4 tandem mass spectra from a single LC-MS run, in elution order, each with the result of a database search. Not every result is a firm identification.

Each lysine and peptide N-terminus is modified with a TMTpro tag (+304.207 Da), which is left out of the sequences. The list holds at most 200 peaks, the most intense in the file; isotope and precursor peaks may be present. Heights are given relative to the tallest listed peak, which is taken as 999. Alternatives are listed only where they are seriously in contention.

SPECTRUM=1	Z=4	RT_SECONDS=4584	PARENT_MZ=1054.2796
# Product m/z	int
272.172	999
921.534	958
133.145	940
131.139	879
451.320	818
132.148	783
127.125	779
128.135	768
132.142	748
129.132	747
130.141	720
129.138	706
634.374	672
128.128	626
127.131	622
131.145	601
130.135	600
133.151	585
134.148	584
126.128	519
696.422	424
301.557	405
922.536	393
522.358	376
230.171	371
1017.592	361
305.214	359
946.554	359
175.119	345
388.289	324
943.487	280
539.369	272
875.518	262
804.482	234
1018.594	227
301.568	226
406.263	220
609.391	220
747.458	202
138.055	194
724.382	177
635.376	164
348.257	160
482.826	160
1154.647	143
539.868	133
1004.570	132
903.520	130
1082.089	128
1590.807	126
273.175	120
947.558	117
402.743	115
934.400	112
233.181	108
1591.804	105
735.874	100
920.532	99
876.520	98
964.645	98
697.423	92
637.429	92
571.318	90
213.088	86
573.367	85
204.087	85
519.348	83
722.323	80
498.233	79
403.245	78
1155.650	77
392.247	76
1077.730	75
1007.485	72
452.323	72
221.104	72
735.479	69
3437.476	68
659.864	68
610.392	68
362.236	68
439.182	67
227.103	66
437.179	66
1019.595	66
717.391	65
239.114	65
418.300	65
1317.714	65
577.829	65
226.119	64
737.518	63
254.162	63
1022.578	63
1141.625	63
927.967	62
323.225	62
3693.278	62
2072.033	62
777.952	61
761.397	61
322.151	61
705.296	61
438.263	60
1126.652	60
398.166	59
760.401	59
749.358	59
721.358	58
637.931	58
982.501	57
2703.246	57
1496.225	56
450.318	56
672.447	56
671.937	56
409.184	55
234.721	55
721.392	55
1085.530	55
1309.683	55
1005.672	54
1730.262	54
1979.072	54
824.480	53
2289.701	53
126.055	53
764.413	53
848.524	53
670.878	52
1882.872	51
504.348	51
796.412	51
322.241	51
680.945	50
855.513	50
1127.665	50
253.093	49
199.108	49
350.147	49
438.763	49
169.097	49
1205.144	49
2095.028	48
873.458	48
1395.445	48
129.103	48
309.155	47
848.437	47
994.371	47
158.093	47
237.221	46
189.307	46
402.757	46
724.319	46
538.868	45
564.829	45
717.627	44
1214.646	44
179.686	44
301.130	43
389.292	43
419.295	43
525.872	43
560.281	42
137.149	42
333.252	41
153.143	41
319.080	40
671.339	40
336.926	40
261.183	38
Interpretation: SAAVLEEHAQEDTAQETHLSSPAES(ph)PQKTK selected as M+2
Match confidence: doubtful
Next best: SAAVLEEHAQEDTAQETHLSSPAESPQKT(ph)K selected as M+2, doubtful; SAAVLEEHAQEDTAQETHLSS(ph)PAESPQKTK selected as M+2, doubtful; SAAVLEEHAQ(deam)EDTAQET(ph)HLSSPAESPQKTK selected as M+1, doubtful
Ions assigned, assuming the first: 133.15 = reporter ion, 131.14 = reporter ion, 451.32 = y1, 132.15 = reporter ion, 127.13 = reporter ion, 128.14 = reporter ion, 132.14 = reporter ion, 129.13 = reporter ion, 130.14 = reporter ion, 129.14 = reporter ion, 128.13 = reporter ion, 127.13 = reporter ion, 131.15 = reporter ion, 130.14 = reporter ion, 133.15 = reporter ion, 134.15 = reporter ion, 126.13 = reporter ion, 305.21 = tag ion, 875.52 = b6, 1004.57 = b7, 876.52 = b6+i, 571.32 = b8^2, 392.25 = b1, 1007.49 = b16^2, 452.32 = y1+i, 1141.63 = b8

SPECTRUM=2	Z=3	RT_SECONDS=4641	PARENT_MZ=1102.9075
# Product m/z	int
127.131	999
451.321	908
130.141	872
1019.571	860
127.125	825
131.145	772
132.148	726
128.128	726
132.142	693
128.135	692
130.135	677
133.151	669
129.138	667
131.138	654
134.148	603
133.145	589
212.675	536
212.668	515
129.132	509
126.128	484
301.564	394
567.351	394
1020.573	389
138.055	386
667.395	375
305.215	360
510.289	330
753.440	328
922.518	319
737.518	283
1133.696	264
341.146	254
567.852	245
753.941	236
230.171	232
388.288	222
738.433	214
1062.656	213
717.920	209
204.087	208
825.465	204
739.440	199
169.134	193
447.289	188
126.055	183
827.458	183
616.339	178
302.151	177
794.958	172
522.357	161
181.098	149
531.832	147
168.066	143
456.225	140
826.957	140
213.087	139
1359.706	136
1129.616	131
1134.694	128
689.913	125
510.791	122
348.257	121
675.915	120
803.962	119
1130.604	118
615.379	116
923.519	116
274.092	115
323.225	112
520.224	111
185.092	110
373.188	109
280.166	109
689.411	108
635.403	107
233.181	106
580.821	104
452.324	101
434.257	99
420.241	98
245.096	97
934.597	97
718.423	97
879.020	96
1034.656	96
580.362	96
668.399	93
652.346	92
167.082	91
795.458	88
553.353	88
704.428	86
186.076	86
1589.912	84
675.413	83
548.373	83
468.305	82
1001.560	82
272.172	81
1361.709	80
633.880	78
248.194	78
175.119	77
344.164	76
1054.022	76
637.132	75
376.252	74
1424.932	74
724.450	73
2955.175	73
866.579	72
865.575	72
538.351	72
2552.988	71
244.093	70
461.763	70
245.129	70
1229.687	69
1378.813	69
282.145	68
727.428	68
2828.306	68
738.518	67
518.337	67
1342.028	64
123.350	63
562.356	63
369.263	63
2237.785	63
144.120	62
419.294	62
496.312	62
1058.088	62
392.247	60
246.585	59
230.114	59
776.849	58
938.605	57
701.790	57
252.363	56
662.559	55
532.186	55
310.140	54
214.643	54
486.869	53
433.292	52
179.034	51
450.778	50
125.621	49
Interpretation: KQS(ph)GAAPFGAM(ox)PVPDQPPSASEK selected as M+1
Match confidence: confident
Modified residues: phosphorylation on S3 and oxidation on M11; Calculated mass: 3304.6985 Da; Matched intensity: 72%; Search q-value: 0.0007; Taxon: Mus musculus
Ions assigned: 127.13 = reporter ion, 451.32 = y1, 130.14 = reporter ion, 1019.57 = y7, 127.13 = reporter ion, 131.15 = reporter ion, 132.15 = reporter ion, 128.13 = reporter ion, 132.14 = reporter ion, 128.14 = reporter ion, 130.14 = reporter ion, 133.15 = reporter ion, 129.14 = reporter ion, 131.14 = reporter ion, 134.15 = reporter ion, 133.15 = reporter ion, 129.13 = reporter ion, 126.13 = reporter ion, 567.35 = b6-H3PO4^2, 1020.57 = y7+i, 667.40 = y3, 305.22 = tag ion, 510.29 = y7^2, 753.44 = b10-H3PO4^2, 922.52 = y6, 737.52 = b1, 1133.70 = b6-H3PO4, 341.15 = internal-PDQ, 567.85 = b6-H3PO4^2+i, 753.94 = b10-H3PO4^2+i, 738.43 = y4, 1062.66 = b5-H3PO4, 717.92 = b9-H3PO4^2, 825.47 = y5, 739.44 = y4+i, 827.46 = b11-H3PO4^2+i, 616.34 = b6^2, 302.15 = internal-PFG, 531.83 = b5-H3PO4^2, 826.96 = b11-H3PO4^2, 213.09 = internal-PD, 1359.71 = y10, 1129.62 = y8-H2O, 1134.69 = b6-H3PO4+i, 689.91 = b8-H3PO4^2+i, 510.79 = y7^2+i, 1130.60 = y8-NH3, 923.52 = y6+i, 520.22 = internal-PFGAM(ox), 185.09 = internal-PS, 373.19 = internal-APFG, 689.41 = b8-H3PO4^2, 580.82 = b5^2, 452.32 = y1+i, 245.10 = internal-M(ox)P, 934.60 = b3-H3PO4, 718.42 = b9-H3PO4^2+i, 580.36 = y2, 668.40 = y3+i, 167.08 = internal-PS-H2O, 1001.56 = y7-H2O, 344.16 = internal-M(ox)PV, 866.58 = b2+i, 865.58 = b2, 244.09 = internal-DQ, 461.76 = y6^2, 245.13 = internal-PF, 282.15 = internal-PPS, 738.52 = b1+i, 562.36 = y2-H2O, 369.26 = b1^2, 496.31 = b4-H3PO4^2, 433.29 = b2^2

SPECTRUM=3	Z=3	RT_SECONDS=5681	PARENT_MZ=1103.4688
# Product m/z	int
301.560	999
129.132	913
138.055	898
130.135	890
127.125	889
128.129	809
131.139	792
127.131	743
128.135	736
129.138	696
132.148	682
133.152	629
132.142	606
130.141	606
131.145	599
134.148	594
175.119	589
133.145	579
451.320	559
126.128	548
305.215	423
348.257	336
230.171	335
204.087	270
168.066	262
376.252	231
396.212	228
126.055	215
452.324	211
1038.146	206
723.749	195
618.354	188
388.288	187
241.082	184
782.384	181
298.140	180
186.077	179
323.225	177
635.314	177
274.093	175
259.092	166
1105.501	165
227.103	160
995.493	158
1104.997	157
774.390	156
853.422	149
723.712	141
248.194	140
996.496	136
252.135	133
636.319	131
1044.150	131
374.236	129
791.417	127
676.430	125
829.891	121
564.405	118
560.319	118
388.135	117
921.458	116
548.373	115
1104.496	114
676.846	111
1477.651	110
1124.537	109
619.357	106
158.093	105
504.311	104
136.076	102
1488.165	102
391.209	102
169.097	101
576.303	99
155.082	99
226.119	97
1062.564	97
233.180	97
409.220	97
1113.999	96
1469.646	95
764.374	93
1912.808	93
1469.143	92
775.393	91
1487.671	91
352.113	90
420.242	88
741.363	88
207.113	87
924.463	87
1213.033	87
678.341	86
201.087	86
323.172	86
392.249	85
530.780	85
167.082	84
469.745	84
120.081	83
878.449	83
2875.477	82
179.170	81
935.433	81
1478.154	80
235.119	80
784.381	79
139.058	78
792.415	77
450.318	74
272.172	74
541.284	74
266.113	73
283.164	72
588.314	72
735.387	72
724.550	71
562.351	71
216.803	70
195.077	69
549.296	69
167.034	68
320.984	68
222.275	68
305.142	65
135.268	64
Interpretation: AQNS(ph)T(ph)DSAAEEEEEAEAAAFPEAYRR selected as M+2
Match confidence: doubtful
Next best: AQNS(ph)TDS(ph)AAEEEEEAEAAAFPEAYRR selected as M+2, doubtful; AQNST(ph)DS(ph)AAEEEEEAEAAAFPEAYRR selected as M+2, doubtful
These differ only in where the modification sits.
Taxon: Mus musculus
Ions assigned, assuming the first: 129.13 = reporter ion, 130.14 = reporter ion, 127.13 = reporter ion, 128.13 = reporter ion, 131.14 = reporter ion, 127.13 = reporter ion, 128.14 = reporter ion, 129.14 = reporter ion, 132.15 = reporter ion, 133.15 = reporter ion, 132.14 = reporter ion, 130.14 = reporter ion, 131.15 = reporter ion, 134.15 = reporter ion, 175.12 = y1, 133.15 = reporter ion, 126.13 = reporter ion, 305.22 = tag ion, 348.26 = a1, 376.25 = b1, 396.21 = y6^2, 618.35 = b3, 774.39 = y6-NH3, 791.42 = y6, 921.46 = y7-NH3, 619.36 = b3+i, 158.09 = y1-NH3, 504.31 = b2, 136.08 = Imm-Y, 576.30 = y10^2, 775.39 = y6-NH3+i, 469.75 = y7^2, 120.08 = Imm-F, 792.42 = y6+i, 283.16 = y4^2

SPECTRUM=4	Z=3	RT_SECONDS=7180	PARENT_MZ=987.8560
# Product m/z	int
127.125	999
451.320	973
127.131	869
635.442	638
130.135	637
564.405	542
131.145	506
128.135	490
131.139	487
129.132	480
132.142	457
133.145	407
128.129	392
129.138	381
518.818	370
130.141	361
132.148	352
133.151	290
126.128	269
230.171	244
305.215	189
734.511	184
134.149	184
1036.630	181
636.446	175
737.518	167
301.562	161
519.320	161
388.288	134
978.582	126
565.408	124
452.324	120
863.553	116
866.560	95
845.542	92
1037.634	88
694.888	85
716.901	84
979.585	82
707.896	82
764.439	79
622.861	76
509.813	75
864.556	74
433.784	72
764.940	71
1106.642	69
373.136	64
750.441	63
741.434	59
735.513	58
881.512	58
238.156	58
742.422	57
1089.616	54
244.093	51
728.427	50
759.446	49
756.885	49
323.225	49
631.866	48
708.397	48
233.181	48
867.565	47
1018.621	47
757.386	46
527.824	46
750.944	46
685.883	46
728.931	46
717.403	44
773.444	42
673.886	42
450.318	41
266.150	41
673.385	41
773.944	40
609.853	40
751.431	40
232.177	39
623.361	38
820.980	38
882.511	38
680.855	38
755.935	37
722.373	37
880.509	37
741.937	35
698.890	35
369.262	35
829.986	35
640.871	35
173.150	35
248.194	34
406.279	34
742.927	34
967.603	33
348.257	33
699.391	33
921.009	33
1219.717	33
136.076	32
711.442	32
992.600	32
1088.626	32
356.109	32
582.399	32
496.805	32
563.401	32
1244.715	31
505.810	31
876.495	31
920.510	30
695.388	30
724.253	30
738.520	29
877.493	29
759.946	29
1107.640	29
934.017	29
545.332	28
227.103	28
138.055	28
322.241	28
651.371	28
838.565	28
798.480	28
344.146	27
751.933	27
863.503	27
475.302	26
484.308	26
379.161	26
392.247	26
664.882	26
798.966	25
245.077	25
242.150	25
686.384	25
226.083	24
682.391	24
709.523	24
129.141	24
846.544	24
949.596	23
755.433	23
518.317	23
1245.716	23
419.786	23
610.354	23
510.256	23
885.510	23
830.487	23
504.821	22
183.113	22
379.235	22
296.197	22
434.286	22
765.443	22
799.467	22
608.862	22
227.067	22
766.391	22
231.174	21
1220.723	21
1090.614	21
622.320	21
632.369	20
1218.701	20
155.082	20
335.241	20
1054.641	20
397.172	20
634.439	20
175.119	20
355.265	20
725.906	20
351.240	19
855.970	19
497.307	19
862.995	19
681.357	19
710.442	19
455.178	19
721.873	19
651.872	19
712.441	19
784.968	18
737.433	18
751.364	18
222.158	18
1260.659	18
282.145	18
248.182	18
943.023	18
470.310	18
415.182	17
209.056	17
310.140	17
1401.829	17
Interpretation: KETS(ph)PET(ph)SLIQDEVALK selected as M+1
Match confidence: tentative
Next best: KETS(ph)PETS(ph)LIQDEVALK selected as M+1, tentative
These differ only in where the modification sits.
Taxon: Mus musculus
Ions assigned, assuming the first: 127.13 = reporter ion, 451.32 = y1, 127.13 = reporter ion, 635.44 = y3, 130.14 = reporter ion, 564.41 = y2, 131.15 = reporter ion, 128.14 = reporter ion, 131.14 = reporter ion, 129.13 = reporter ion, 132.14 = reporter ion, 133.15 = reporter ion, 128.13 = reporter ion, 129.14 = reporter ion, 518.82 = b4-H3PO4^2, 130.14 = reporter ion, 132.15 = reporter ion, 133.15 = reporter ion, 126.13 = reporter ion, 305.22 = tag ion, 734.51 = y4, 134.15 = reporter ion, 1036.63 = b4-H3PO4, 636.45 = y3+i, 737.52 = b1, 519.32 = b4-H3PO4^2+i, 978.58 = y6, 565.41 = y2+i, 452.32 = y1+i, 863.55 = y5, 866.56 = b2, 845.54 = y5-H2O, 1037.63 = b4-H3PO4+i, 979.59 = y6+i, 864.56 = y5+i, 433.78 = b2^2, 1106.64 = y7, 373.14 = internal-QDE, 735.51 = y4+i, 1089.62 = y7-NH3, 244.09 = internal-QD, 631.87 = b6-H3PO4^2, 867.57 = b2+i, 680.86 = b6^2, 722.37 = b7-H3PO4^2, 369.26 = b1^2, 967.60 = b3, 1219.72 = y8, 1088.63 = y7-H2O, 738.52 = b1+i, 1107.64 = y7+i, 227.10 = internal-PE, 838.57 = a2, 344.15 = internal-DEV, 475.30 = b3-H2O^2, 484.31 = b3^2, 245.08 = internal-DE, 242.15 = internal-IQ, 709.52 = a1, 129.14 = reporter ion, 846.54 = y5-H2O+i, 949.60 = b3-H2O, 434.29 = b2^2+i, 227.07 = internal-DE-H2O, 1220.72 = y8+i, 1090.61 = y7-NH3+i, 632.37 = b6-H3PO4^2+i, 681.36 = b6^2+i, 415.18 = internal-DEVA, 1401.83 = y10-H2O

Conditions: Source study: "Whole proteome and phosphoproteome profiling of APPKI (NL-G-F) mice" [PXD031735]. Sample origin: Mus musculus. Sample conditions: material: brain. For digestion, trypsin was used. Measured on Q Exactive HF (HCD).